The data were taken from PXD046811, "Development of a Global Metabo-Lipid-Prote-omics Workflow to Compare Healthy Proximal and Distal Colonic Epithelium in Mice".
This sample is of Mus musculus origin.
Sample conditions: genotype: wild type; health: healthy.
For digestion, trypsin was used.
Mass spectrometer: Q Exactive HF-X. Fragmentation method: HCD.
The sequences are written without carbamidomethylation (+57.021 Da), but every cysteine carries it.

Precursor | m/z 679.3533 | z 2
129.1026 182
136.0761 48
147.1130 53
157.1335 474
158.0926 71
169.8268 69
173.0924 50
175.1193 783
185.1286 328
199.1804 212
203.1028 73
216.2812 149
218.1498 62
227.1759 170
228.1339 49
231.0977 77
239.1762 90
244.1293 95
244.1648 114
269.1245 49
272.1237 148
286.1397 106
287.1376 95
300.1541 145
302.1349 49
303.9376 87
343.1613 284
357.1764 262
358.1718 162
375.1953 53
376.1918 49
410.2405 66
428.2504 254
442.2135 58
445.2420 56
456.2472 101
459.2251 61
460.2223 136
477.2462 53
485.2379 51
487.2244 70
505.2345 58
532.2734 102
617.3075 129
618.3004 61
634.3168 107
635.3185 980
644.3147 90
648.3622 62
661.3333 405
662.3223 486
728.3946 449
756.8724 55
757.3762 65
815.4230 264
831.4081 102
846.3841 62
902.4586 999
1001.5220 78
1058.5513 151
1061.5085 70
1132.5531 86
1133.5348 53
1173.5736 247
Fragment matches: {"147.1130": "y1 +K", "244.1648": "y2 +P", "445.2420": "y4 +SN", "532.2734": "y5 +S", "728.3946": "y7 +PV", "815.4230": "y8 +S", "902.4586": "y9 +S", "1001.5220": "y10 +V", "1058.5513": "y11 +G", "1173.5736": "y12 +N(deam)", "185.1286": "b2 +AL", "300.1541": "b3 +N(deam)", "357.1764": "b4 +G", "456.2472": "b5 +V", "129.1026": "y1-H2O", "635.3185": "y13-NH3++", "157.1335": "a2", "428.2504": "a5", "244.1293": "internal GVS", "272.1237": "internal N(deam)GV", "286.1397": "internal LN(deam)G", "485.2379": "internal PVSSN"}
Proposed peptides: {"ALN(deam)GVSSPVSSNPK": "confident, 99%"}
Mods: deamidation on N3; Precursor mass error: +2.6 ppm; Explained intensity: 53%; Cleavages seen: 10 of 13; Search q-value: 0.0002; Protein's organism: Mus musculus; Neutral mass: 1356.692 Da; Order not fixed by the main ion series: A1-L2, P8-V9, S11-N12